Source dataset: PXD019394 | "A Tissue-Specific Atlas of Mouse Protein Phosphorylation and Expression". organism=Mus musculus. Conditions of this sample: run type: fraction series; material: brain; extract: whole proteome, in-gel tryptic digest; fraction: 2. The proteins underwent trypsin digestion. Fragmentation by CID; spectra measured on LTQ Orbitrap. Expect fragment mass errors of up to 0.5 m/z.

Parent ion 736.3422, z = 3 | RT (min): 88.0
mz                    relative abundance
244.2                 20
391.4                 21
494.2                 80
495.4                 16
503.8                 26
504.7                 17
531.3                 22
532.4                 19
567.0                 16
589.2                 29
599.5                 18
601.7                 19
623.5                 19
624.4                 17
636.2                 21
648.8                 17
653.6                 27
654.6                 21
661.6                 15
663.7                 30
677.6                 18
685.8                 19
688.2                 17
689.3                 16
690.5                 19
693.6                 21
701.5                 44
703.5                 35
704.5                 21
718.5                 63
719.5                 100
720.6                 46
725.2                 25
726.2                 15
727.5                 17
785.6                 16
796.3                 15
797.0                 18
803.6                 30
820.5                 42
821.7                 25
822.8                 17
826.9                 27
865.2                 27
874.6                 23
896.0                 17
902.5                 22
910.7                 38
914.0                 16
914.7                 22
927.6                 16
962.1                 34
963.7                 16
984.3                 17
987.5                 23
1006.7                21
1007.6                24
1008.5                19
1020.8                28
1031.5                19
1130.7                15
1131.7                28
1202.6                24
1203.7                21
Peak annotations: 531.3 y4, 589.2 y9 2+, 599.5 b6-H2O, 601.7 b11 2+, 653.6 y10 2+, 796.3 y12 2+, 820.5 y6, 821.7 y6 isotope, 902.5 b8, 910.7 y14 2+, 1006.7 y7, 1031.5 b9, 1130.7 b10
Ranking:
  GLDTETWVEVAWC[+57.0215]ELQDR	98%
Modifications: carbamidomethylation on C13
Chemical formula: C96H143N25O33S
Bonds covered: 8 of 17
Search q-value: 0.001